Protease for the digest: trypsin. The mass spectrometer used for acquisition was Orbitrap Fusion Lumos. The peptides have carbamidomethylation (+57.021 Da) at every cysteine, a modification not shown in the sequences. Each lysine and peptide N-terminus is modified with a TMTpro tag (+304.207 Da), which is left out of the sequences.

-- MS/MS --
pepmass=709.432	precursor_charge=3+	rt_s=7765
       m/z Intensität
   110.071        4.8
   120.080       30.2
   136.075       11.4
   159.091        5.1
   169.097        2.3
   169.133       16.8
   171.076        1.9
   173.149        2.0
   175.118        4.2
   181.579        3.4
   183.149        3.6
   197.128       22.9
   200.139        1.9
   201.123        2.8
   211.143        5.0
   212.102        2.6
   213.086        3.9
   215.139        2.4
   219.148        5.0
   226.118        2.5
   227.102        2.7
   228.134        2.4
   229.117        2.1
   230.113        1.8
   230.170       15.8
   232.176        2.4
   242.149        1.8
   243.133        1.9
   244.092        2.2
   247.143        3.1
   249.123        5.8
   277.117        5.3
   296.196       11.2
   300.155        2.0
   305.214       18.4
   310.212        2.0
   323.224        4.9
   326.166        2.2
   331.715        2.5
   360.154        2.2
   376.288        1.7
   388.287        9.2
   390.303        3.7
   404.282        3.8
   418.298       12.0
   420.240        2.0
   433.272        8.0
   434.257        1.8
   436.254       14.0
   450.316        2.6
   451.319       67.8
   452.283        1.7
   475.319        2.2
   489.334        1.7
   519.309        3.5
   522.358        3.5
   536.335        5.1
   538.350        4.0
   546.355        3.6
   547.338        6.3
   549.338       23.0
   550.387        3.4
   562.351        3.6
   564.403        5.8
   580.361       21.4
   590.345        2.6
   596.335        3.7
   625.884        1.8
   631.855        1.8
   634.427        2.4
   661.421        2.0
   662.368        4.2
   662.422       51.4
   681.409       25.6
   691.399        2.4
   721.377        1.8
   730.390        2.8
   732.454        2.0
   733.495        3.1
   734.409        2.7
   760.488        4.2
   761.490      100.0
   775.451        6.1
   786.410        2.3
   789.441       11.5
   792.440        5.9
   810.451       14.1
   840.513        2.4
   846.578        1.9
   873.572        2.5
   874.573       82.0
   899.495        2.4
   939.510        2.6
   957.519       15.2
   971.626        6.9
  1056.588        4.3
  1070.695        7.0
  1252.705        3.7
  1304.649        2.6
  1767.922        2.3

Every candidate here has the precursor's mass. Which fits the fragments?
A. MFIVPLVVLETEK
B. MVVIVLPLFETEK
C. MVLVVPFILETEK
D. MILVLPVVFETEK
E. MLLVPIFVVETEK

Answer: D

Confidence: secure
Peak labels: 761.490 (b4); 874.573 (b5); 451.319 (y1); 662.422 (b3); 120.080 (imm F); 681.409 (y3); 549.338 (b2); 197.128 (internal PV); 580.361 (y2); 305.214 (whole tag); 169.133 (internal PV-CO); 957.519 (y5); 810.451 (y4); 436.254 (b1); 296.196 (internal PVV); 1070.695 (b7); 971.626 (b6); 792.440 (y4-H2O); 249.123 (internal FE-CO); 277.117 (internal FE); 211.143 (internal LP); 219.148 (internal VF-CO); 1056.588 (y6); 1252.705 (y8); 562.351 (y2-H2O); 183.149 (internal LP-CO); 247.143 (internal VF); 733.495 (a4); 939.510 (y5-H2O); 634.427 (a3); 310.212 (internal VLP); 846.578 (a5)